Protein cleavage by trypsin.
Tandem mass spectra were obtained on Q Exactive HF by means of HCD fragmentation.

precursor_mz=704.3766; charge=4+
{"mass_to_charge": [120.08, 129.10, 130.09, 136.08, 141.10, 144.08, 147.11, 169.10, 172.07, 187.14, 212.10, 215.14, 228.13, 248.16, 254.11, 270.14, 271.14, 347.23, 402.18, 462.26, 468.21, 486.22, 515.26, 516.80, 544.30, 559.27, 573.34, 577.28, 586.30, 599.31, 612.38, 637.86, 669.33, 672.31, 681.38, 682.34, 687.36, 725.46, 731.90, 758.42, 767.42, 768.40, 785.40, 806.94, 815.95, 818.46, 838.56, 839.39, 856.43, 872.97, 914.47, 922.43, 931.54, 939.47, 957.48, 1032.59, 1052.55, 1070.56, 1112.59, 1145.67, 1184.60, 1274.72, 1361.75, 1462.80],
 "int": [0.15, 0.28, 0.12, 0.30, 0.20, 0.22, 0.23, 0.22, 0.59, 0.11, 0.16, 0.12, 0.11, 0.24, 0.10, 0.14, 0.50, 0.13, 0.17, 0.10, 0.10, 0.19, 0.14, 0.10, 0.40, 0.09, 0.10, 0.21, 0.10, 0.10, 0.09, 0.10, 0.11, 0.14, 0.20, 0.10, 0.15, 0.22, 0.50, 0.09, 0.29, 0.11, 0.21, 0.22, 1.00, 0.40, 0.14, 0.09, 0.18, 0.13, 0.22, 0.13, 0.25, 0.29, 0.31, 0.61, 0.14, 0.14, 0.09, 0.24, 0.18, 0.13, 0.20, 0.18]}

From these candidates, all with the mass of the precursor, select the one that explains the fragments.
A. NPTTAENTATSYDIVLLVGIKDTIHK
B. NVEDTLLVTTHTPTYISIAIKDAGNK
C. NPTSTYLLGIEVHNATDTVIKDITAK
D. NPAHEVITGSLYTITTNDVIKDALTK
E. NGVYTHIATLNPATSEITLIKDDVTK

Final answer: E, NGVYTHIATLNPATSEITLIKDDVTK. Matched b and y ions per candidate: 2 for A, 3 for B, 4 for C, 4 for D and 28 for E.

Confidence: 99%
Peak labels: 815.95 is y15++, 1032.59 is y9, 172.07 is b2, 271.14 is b3, 731.90 is y13++, 818.46 is y7, 544.30 is y15+++, 957.48 is b9, 136.08 is immonium Y, 939.47 is b9-H2O, 767.42 is y14++, 129.10 is y1-H2O, 931.54 is y8, 248.16 is y2, 1145.67 is y10, 147.11 is y1, 144.08 is a2, 169.10 is internal PA, 806.94 is y15-H2O++, 577.28 is y5, 681.38 is y12++, 141.10 is internal PA-CO, 1361.75 is y12, 486.22 is internal PATSE, 1462.80 is y13, 856.43 is b8, 1184.60 is b11, 402.18 is internal YTH, 212.10 is internal NP, 1052.55 is b10-H2O, 270.14 is internal PAT, 672.31 is b6, 515.26 is internal YTHI, 1070.56 is b10, 347.23 is y3, 872.97 is y16++, 1274.72 is y11, 130.09 is y1-NH3, 215.14 is internal TL, 228.13 is internal LN, 187.14 is internal TL-CO, 599.31 is internal PATSEI, 573.34 is y10++, 462.26 is y4, 516.80 is y9++, 254.11 is b3-NH3, 637.86 is y11++, 559.27 is y5-H2O, 758.42 is y14-H2O++